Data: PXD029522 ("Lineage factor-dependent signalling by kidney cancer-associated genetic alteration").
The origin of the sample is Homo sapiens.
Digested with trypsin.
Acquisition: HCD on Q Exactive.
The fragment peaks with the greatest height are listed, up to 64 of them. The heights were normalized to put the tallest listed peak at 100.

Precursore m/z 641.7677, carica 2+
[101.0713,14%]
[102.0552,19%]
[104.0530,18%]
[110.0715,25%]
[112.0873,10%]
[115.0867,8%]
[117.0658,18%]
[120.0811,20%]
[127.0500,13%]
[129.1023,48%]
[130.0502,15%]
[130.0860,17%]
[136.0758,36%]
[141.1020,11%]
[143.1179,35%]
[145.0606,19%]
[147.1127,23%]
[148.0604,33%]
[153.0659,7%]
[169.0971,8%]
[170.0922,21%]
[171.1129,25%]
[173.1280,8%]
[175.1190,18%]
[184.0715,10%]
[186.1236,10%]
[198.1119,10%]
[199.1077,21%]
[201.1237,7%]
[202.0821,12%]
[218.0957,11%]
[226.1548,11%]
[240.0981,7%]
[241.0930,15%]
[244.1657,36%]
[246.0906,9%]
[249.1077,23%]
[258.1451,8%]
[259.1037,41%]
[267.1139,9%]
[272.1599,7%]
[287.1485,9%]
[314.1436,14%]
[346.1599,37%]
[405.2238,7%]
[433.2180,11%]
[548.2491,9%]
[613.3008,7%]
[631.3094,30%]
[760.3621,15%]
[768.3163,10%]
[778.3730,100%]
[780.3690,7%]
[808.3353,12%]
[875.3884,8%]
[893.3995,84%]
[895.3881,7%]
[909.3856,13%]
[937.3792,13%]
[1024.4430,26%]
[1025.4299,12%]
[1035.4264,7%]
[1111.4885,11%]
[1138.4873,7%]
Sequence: GSNMDFREPTE, 99%
Monoisotopic mass: 1281.5296 Da
Precursor error: -6.8 ppm
Bond coverage: 9 of 10
Source protein: Eukaryotic translation initiation factor 4H (EIF4H, Q15056)
Organism: Homo sapiens
Peptide ends: one end was not made by the enzyme
Order taken from the database: G1-S2
Labelled peaks:
E immonium	102.06
M immonium	104.05
R-NH3 immonium	112.09
a2	117.07
F immonium	120.08
b2-H2O	127.05
y1-H2O	130.05
b2	145.06
y1	148.06
internal PT-CO	171.11
internal SN-H2O	184.07
internal PT	199.11
internal SN	202.08
internal NM-CO	218.10
b3-H2O	241.09
internal NM	246.09
y2	249.11
b3	259.10
y3	346.16
internal FRE	433.22
internal DFRE	548.25
y5-H2O	613.30
y5	631.31
y6-H2O	760.36
y6	778.37
b7	808.34
y7-H2O	875.39
y7	893.40
a8	909.39
b8	937.38
y8	1024.44
y9	1138.49